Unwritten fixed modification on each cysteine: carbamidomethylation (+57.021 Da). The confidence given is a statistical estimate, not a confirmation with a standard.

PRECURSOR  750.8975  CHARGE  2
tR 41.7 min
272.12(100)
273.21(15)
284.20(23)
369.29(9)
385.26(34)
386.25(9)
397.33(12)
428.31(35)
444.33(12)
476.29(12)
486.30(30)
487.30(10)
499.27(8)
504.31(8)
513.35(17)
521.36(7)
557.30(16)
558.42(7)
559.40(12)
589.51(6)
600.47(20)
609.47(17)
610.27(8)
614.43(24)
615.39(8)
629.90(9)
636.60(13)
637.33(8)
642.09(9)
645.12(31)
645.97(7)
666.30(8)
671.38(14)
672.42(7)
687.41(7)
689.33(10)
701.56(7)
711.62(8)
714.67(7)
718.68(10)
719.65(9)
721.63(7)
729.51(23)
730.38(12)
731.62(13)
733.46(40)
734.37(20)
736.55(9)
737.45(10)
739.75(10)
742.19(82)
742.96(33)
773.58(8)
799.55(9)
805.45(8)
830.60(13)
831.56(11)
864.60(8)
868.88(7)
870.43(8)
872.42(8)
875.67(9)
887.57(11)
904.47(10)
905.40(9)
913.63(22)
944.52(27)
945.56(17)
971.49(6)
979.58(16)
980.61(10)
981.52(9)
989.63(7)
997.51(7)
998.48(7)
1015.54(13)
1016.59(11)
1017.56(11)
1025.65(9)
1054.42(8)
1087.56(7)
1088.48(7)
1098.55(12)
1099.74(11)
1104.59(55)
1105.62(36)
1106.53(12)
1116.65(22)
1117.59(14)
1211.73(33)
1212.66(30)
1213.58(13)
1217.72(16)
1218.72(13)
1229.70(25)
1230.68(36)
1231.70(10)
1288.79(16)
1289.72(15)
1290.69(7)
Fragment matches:
272.12	y2
385.26	y3
486.30	y4
614.43	y6
729.51	y7
830.60	y8
1104.59	y10
1217.72	y11
609.47	y11^2
1288.79	y12
645.12	y12^2
701.56	y13^2
284.20	b3
397.33	b4
671.38	b6
887.57	b8
1015.54	b10
1116.65	b11
1229.70	b12
1087.56	y10-17
870.43	b8-17
997.51	b10-18
998.48	b10-17
1098.55	b11-18
1211.73	b12-18
369.29	a4
557.30	b5 or y5
944.52	y9 or b9
742.19	parent-18^2
386.25	y3 M+1
487.30	y4 M+1
615.39	y6 M+1
672.42	b6 M+1
730.38	y7 M+1
1016.59	b10 M+1
1105.62	y10 M+1
1117.59	b11 M+1
1218.72	y11 M+1
1289.72	y12 M+1
Best match: VIAICNTN(deam)GATIPR
ID confidence: 98%
Modifications: deamidation on N8
Chemical formula: C63H109N19O21S
Mass error: +2.6 ppm
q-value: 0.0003
Neutral mass: 1499.780 Da
Order not fixed by the main ion series: C5-N6, G9-A10, P13-R14

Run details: The sample was prepared from Cutibacterium granulosum DSM 20700. The peptides result from digestion with trypsin. Mass spectrometer: Orbitrap Fusion Lumos. Fragmentation method: CID. The fragment scans are low resolution (about ±0.5 m/z).